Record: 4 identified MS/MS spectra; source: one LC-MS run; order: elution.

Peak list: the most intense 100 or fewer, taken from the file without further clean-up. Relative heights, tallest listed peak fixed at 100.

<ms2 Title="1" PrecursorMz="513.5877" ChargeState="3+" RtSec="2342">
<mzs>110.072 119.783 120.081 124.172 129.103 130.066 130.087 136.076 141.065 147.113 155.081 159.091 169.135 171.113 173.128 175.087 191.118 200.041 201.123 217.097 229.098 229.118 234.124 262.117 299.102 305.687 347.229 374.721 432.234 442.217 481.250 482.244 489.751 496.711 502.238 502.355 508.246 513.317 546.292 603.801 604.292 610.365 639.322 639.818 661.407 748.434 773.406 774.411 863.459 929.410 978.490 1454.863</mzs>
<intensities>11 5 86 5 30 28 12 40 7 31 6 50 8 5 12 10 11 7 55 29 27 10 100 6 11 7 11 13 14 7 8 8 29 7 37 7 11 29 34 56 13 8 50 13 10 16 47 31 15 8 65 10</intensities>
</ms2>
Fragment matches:
147.113 → y1 +K
347.229 → y3 +SI
661.407 → y5 +WK
748.434 → y6 +S
374.721 → y6(2+)
863.459 → y7 +D
432.234 → y7(2+)
978.490 → y8 +D
489.751 → y8(2+)
546.292 → y9(2+) +I
603.801 → y10(2+) +D
639.322 → y11(2+) +A
262.117 → b2 +NF
129.103 → y1-H2O
130.087 → y1-NH3
234.124 → a2
173.128 → int. SI-CO
201.123 → int. SI
229.118 → int. DI
120.081 → imm F
159.091 → imm W
Possible sequences:
- NFADIDDSWKSIK | firm
Bonds covered: 9 of 12
Protein match: Alpha-galactosidase A (GLA, P06280)
Protein positions: 228-240
Organism: Homo sapiens

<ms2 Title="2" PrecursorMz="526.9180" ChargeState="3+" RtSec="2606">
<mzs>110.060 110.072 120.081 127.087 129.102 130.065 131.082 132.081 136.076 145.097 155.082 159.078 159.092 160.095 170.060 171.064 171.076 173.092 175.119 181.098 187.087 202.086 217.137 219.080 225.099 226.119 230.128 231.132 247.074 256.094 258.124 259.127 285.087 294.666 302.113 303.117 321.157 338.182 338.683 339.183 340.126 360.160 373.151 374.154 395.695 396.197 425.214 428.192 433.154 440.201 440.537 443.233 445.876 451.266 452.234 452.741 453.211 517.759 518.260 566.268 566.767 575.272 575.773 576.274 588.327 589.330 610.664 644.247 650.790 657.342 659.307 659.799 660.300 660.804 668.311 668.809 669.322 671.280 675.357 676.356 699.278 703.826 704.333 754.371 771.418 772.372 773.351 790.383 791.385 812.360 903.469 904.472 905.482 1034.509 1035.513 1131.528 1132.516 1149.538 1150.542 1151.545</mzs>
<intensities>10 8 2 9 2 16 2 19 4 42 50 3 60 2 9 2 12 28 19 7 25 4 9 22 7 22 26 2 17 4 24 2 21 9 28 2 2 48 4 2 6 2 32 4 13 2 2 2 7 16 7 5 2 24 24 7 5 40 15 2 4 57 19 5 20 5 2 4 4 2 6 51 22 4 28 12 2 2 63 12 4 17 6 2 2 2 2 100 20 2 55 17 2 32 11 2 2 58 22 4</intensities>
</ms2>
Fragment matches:
175.119 → y1 +R
338.182 → y2 +Y
451.266 → y3 +L
588.327 → y4 +H
294.666 → y4(2+)
675.357 → y5 +S
790.383 → y6 +D
395.695 → y6(2+)
903.469 → y7 +L
452.234 → y7(2+)
1034.509 → y8 +M
517.759 → y8(2+)
1149.538 → y9 +N(+0.98)
575.272 → y9(2+)
668.311 → y10(2+) +W
445.876 → y10(3+)
703.826 → y11(2+) +A
173.092 → b2 +AT
321.157 → y2-NH3
657.342 → y5-H2O
772.372 → y6-H2O
773.351 → y6-NH3
443.233 → y7-H2O(2+)
1131.528 → y9-H2O
1132.516 → y9-NH3
566.268 → y9-H2O(2+)
659.307 → y10-H2O(2+)
659.799 → y10-NH3(2+)
155.082 → b2-H2O
226.119 → b3-H2O
145.097 → a2
219.080 → int. N(+0.98)M-CO
225.099 → int. SH
230.128 → int. AW-CO
247.074 → int. N(+0.98)M
258.124 → int. AW
302.113 → int. WN(+0.98)
340.126 → int. DSH
360.160 → int. N(+0.98)ML
373.151 → int. AWN(+0.98)
433.154 → int. WN(+0.98)M
453.211 → int. LDSH
110.072 → imm H
136.076 → imm Y
159.092 → imm W
160.095 → imm W 13C
231.132 → int. AW-CO 13C
259.127 → int. AW 13C
303.117 → int. WN(+0.98) 13C
339.183 → y2 13C
374.154 → int. AWN(+0.98) 13C
396.197 → y6(2+) 13C
518.260 → y8(2+) 13C
575.773 → y9(2+) 13C
576.274 → y9(2+) 13C2
589.330 → y4 13C
660.300 → y10-NH3(2+) 13C
660.804 → y10-NH3(2+) 13C2
668.809 → y10(2+) 13C
676.356 → y5 13C
704.333 → y11(2+) 13C
791.385 → y6 13C
904.472 → y7 13C
905.482 → y7 13C2
1035.513 → y8 13C
1150.542 → y9 13C
1151.545 → y9 13C2
Possible sequences:
- ATAWN(+0.98)MLDSHLYR | firm
Bonds covered: 11 of 12
Protein match: Galactosylceramide sulfotransferase (GAL3ST1, Q99999)
Protein positions: 297-309
Organism: Homo sapiens

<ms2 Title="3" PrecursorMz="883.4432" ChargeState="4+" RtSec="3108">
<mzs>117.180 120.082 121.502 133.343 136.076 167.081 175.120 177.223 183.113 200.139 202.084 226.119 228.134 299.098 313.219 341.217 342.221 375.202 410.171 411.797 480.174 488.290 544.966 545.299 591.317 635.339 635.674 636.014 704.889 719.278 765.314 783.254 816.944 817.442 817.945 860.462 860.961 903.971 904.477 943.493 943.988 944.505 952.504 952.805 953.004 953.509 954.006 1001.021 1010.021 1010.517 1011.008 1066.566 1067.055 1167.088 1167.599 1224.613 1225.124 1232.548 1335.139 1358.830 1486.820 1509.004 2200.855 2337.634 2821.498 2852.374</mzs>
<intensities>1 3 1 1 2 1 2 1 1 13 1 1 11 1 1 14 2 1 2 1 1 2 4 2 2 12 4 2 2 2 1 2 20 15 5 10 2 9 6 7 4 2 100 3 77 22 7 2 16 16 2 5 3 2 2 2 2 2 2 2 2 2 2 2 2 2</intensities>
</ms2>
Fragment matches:
175.120 → y1 +R
816.944 → y13(2+)
544.966 → y13(3+)
860.462 → y14(2+) +S
903.971 → y15(2+) +S
952.504 → y16(2+) +P
635.339 → y16(3+)
1010.021 → y17(2+) +D
1066.566 → y18(2+) +L
1167.088 → y20(2+) +NS
1224.613 → y21(2+) +D
228.134 → b2 +NL
341.217 → b3 +L
488.290 → b4 +F
943.493 → y16-H2O(2+)
1001.021 → y17-H2O(2+)
200.139 → a2
313.219 → a3
202.084 → int. NS
226.119 → int. PQ
410.171 → int. FFD
480.174 → int. YDNS
120.082 → imm F
136.076 → imm Y
342.221 → b3 13C
545.299 → y13(3+) 13C
635.674 → y16(3+) 13C
636.014 → y16(3+) 13C2
817.442 → y13(2+) 13C
817.945 → y13(2+) 13C2
860.961 → y14(2+) 13C
904.477 → y15(2+) 13C
943.988 → y16-H2O(2+) 13C
953.004 → y16(2+) 13C
953.509 → y16(2+) 13C2
954.006 → y16(2+) 13C3
1010.517 → y17(2+) 13C
1167.599 → y20(2+) 13C
1225.124 → y21(2+) 13C
Possible sequences:
- NLLFFDLGYDNSLDPSSPQVQEHILEVERR | good
Bonds covered: 12 of 29
Protein match: Galactosylceramide sulfotransferase (GAL3ST1, Q99999)
Protein positions: 216-245
Organism: Homo sapiens

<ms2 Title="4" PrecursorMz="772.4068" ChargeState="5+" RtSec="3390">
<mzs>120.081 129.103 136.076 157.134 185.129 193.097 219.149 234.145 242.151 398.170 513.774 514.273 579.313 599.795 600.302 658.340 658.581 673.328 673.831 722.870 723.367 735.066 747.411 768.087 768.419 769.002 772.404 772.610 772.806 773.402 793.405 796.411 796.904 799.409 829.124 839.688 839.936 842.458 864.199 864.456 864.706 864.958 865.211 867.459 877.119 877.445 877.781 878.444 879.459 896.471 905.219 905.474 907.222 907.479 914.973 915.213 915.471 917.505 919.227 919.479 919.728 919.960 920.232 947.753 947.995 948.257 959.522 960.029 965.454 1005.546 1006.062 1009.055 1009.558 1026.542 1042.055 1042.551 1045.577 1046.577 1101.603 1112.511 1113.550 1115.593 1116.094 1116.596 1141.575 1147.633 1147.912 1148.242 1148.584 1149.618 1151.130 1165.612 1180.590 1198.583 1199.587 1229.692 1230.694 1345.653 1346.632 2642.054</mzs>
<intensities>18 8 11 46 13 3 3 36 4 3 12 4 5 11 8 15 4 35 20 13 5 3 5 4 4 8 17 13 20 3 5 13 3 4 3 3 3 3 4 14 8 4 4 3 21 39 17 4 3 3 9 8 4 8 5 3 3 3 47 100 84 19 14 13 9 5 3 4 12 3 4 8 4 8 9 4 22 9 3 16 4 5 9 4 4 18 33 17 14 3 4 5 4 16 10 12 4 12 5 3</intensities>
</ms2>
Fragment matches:
234.145 → y2 +SK
879.459 → y7
1026.542 → y8 +F
513.774 → y8(2+)
1141.575 → y9 +D
1198.583 → y10 +G
599.795 → y10(2+)
1345.653 → y11 +F
673.328 → y11(2+)
722.870 → y12(2+) +V
796.411 → y13(2+) +F
877.119 → y21(3+)
185.129 → b2 +AL
242.151 → b3 +G
1229.692 → b11
959.522 → b16(2+)
1009.055 → b17(2+) +V
129.103 → y1-H2O
747.411 → y6-H2O
1180.590 → y10-H2O
157.134 → a2
769.002 → parent-NH3(5+)
772.404 → parent(5+)
398.170 → int. SYF
120.081 → imm F
136.076 → imm Y
514.273 → y8(2+) 13C
600.302 → y10(2+) 13C
673.831 → y11(2+) 13C
723.367 → y12(2+) 13C
772.610 → parent(5+) 13C
772.806 → parent(5+) 13C2
960.029 → b16(2+) 13C
1009.558 → b17(2+) 13C
1199.587 → y10 13C
1230.694 → b11 13C
Possible sequences:
- ALGYVLDRIIDQRFEKVSYFVFGDFNFRLDSK | good
Bonds covered: 13 of 31
Protein match: Inositol polyphosphate-5-phosphatase A (INPP5A, Q14642)
Protein positions: 209-240
Organism: Homo sapiens

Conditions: The sample was obtained from Homo sapiens. The proteins underwent trypsin digestion. Which fragmentation method? HCD.